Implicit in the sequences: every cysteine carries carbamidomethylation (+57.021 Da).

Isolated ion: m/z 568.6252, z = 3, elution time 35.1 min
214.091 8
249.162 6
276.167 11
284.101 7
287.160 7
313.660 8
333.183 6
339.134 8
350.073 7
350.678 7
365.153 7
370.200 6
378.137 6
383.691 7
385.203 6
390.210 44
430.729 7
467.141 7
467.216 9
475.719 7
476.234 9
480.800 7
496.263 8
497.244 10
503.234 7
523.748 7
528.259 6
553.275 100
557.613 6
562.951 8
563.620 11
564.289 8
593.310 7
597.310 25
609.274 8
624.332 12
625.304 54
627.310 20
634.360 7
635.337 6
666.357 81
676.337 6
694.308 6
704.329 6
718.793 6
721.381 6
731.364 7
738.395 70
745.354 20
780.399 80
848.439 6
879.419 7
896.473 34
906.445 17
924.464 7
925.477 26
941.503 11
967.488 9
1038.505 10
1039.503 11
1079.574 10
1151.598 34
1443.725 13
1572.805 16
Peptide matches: {"NQRPELWNLYNTR": 0.99}
Modified residues: none | Chemical formula: C75H114N24O22 | Calculated mass: 1702.8540 Da | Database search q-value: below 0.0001 | Source protein: Sulfate adenylyltransferase subunit 2 (cysD, Q9A881) | Residues: 171-183 | Taxon: Caulobacter vibrioides | Observed mass: 1702.854 Da | Stretches of unproven order: N1-P4, T12-R13
Annotation:
214.091 8 ?
249.162 6 ?
276.167 11 y2
284.101 7 ?
287.160 7 ?
313.660 8 ?
333.183 6 ?
339.134 8 ?
350.073 7 ?
350.678 7 ?
365.153 7 ?
370.200 6 ?
378.137 6 ?
383.691 7 ?
385.203 6 ?
390.210 44 y3
430.729 7 ?
467.141 7 ?
467.216 9 ?
475.719 7 ?
476.234 9 ?
480.800 7 ?
496.263 8 b4
497.244 10 ?
503.234 7 ?
523.748 7 ?
528.259 6 ?
553.275 100 y4
557.613 6 ?
562.951 8 parent-NH3+++
563.620 11 ?
564.289 8 ?
593.310 7 ?
597.310 25 a5
609.274 8 ?
624.332 12 ?
625.304 54 b5
627.310 20 ?
634.360 7 ?
635.337 6 ?
666.357 81 y5
676.337 6 ?
694.308 6 ?
704.329 6 ?
718.793 6 ?
721.381 6 ?
731.364 7 ?
738.395 70 b6
745.354 20 ?
780.399 80 y6
848.439 6 ?
879.419 7 ?
896.473 34 a7
906.445 17 ?
924.464 7 b7
925.477 26 ?
941.503 11 ?
967.488 9 ?
1038.505 10 b8
1039.503 11 b8 isotope
1079.574 10 y8
1151.598 34 b9
1443.725 13 ?
1572.805 16 y12-NH3

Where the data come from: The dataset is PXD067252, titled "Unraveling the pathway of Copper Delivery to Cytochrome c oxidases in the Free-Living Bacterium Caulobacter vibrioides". The sample was obtained from Caulobacter vibrioides NA1000. Experimental condition: strain: NA1000; material: whole cells. The enzyme used for digestion was trypsin. These spectra were measured on timsTOF Pro.